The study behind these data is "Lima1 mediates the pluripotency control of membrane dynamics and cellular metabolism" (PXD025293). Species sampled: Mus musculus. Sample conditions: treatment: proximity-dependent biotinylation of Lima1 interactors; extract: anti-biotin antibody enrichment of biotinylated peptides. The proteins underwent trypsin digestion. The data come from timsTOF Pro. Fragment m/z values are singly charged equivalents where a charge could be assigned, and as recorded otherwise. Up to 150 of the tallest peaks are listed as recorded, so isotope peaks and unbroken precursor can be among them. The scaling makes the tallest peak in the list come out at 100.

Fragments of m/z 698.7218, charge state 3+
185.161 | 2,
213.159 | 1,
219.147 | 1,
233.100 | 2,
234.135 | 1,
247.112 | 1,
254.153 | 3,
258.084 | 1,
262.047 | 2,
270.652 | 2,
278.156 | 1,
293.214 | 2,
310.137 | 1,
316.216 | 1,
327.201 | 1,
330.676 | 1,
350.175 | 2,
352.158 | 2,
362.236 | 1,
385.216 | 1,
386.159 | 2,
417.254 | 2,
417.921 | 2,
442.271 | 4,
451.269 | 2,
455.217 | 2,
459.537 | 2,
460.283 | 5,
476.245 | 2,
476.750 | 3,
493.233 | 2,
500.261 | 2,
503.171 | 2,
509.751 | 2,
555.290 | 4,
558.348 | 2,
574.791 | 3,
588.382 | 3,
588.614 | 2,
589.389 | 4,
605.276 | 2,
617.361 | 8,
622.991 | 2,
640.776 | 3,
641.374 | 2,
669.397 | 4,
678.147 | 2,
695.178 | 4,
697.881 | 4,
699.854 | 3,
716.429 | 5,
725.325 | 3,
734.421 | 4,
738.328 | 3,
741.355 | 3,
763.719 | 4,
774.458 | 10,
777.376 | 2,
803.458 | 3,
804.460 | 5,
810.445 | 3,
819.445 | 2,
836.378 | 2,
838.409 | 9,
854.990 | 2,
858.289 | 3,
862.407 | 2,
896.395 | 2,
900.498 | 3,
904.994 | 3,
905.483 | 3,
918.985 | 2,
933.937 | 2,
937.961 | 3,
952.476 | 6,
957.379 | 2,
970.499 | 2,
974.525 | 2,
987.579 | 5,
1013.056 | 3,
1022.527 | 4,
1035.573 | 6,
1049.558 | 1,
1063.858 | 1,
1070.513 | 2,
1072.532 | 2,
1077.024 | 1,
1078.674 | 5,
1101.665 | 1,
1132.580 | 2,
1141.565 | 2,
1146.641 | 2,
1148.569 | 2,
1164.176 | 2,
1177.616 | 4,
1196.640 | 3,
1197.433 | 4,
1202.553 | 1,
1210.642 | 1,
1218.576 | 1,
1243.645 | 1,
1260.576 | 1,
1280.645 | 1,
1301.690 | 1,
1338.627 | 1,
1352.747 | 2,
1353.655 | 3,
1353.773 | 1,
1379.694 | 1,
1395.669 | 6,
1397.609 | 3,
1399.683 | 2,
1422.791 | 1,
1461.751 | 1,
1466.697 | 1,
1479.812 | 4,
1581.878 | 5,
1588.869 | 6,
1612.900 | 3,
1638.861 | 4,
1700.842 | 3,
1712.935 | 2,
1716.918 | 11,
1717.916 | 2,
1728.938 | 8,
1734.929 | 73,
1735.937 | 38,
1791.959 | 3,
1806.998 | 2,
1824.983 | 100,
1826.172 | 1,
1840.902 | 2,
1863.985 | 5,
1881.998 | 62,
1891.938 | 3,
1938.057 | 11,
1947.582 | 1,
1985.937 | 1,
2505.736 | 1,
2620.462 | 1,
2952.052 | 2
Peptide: VIFPGTGYLC(cam)LVWKTLAR
Assignment confidence: 90%
PTMs: carbamidomethylation on C10
Elemental formula: C100H156N24O23S
Theoretical neutral mass: 2093.1496 Da
Intensity explained: 35%
Backbone bonds with an ion: 9 of 17
From protein: Fatty acid synthase (Fasn, P19096)
Protein's organism: Mus musculus
Labelled peaks: 213.159 = b2; 442.271 = y4-H2O; 460.283 = y4; 588.382 = y5; 774.458 = y6; 810.445 = y14-H2O(2+); 819.445 = y14(2+); 1146.641 = y9; 1422.791 = y11; 1479.812 = y12; 1716.918 = y15-H2O; 1717.916 = y15-H2O isotope; 1734.929 = y15; 1735.937 = y15 isotope; 1863.985 = y16-H2O; 1881.998 = y16